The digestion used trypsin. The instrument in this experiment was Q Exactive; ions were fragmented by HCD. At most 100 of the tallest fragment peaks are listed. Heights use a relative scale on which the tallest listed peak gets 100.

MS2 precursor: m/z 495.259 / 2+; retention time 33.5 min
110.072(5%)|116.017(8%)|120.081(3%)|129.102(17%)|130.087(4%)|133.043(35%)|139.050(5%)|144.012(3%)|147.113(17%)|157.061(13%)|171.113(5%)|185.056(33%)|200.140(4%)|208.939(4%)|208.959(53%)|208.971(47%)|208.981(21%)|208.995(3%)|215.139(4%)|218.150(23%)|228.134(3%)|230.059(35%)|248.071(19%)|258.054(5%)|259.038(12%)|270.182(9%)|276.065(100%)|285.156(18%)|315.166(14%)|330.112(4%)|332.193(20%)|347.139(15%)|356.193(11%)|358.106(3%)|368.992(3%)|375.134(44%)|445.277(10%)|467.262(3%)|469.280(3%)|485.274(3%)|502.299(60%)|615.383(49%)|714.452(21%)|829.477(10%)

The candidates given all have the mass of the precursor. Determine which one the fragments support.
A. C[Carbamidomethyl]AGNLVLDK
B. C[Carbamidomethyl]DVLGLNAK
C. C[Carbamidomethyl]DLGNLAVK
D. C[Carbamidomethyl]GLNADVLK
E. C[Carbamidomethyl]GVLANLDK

B. Count the b and y ions that match: 2 for A, 10 for B, 4 for C, 2 for D and 2 for E.

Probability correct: 99%
Matched peaks:
y1+	147.113
y2+	218.150
y3+	332.193
y4+	445.277
y5+	502.299
y6+	615.383
y7+	714.452
y8+	829.477
b2+	276.065
b3+	375.134
y1-H2O+	129.102
y1-NH3+	130.087
y2-H2O+	200.140
y3-NH3+	315.166
y5-NH3+	485.274
b2-H2O+	258.054
a1+	133.043
a2+	248.071
a3+	347.139
internal LG	171.113
internal LN	228.134
internal VLG	270.182
internal GLN	285.156
internal GLNA	356.193